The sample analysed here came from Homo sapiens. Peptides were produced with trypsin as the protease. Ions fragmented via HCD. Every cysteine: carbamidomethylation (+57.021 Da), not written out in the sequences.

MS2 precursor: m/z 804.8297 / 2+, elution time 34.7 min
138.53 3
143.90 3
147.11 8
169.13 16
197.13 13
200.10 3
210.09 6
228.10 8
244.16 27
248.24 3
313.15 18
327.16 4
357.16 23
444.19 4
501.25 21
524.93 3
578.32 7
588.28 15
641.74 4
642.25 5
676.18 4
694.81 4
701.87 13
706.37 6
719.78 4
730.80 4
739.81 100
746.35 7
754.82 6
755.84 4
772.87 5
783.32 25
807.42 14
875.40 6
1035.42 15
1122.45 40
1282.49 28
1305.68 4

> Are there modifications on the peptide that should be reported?
Yes, list carbamylation on the N-terminus.

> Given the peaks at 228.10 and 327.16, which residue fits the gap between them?
Delta = 99.06; match: valine (V) (residue mass 99.07).

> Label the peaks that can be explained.
739.81  y13^2
1122.45  y10
1282.49  y11
244.16  y2
357.16  int. PVC
501.25  y4
169.13  int. PV-CO
1035.42  y9
588.28  y5
197.13  int. PV
228.10  b2
147.11  y1
746.35  y7
875.40  y8
210.09  b2-H2O
642.25  y11^2 M+1
641.74  y11^2
327.16  b3
730.80  y13-H2O^2
444.19  int. PVCS
200.10  a2

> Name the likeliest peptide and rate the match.
  [+43.0058]-SPVCSCESASPCPK	99%

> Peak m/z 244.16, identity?
It is y2 at m/z 244.16: the last 2 residues (PK), charge 1+.

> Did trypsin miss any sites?
Zero missed sites.

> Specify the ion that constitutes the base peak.
The signal at m/z 739.81 is annotated y13^2: the last 13 residues (PVCSCESASPCPK), charge 2+.

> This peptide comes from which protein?
Protein SLX4IP (SLX4IP, Q5VYV7), residues 271 to 284.